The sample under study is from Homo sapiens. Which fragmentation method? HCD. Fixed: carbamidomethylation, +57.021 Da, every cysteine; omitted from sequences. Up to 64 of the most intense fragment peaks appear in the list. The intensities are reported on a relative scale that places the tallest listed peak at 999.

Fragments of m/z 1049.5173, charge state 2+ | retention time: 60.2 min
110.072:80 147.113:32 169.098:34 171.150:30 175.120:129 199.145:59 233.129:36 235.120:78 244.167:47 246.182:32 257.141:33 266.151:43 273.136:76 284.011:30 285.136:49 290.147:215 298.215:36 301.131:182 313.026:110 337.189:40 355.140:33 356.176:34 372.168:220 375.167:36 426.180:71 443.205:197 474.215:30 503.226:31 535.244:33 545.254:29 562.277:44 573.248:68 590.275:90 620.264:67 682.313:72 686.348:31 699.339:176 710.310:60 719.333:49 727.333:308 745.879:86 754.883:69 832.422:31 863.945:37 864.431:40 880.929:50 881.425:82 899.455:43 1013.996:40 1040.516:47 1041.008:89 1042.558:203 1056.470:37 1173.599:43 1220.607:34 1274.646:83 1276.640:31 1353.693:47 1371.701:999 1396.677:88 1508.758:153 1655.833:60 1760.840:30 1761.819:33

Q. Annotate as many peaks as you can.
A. 110.072 immonium H; 175.120 y1; 235.120 internal HP; 257.141 internal FH-CO; 273.136 a2; 285.136 internal FH; 290.147 y2; 301.131 b2; 355.140 b3-NH3; 356.176 internal AFH; 372.168 b3; 426.180 b4-NH3; 443.205 b4; 562.277 a5; 573.248 b5-NH3; 590.275 b5; 620.264 y6; 686.348 y13²⁺; 699.339 a6; 710.310 b6-NH3; 719.333 y7; 727.333 b6; 745.879 y14-H2O²⁺; 754.883 y14²⁺; 832.422 y8; 863.945 y16²⁺; 899.455 y17²⁺; 1040.516 prec-H2O²⁺; 1041.008 prec-NH3²⁺; 1042.558 y10; 1056.470 b9; 1173.599 y11; 1274.646 y12; 1353.693 y13-H2O; 1371.701 y13; 1508.758 y14; 1655.833 y15

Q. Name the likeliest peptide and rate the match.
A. NWAAFHPTMPLIVSGADDR
ID confidence: 0.99

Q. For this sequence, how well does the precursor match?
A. The m/z should be 1049.5124 in theory, so the error is +4.7 ppm.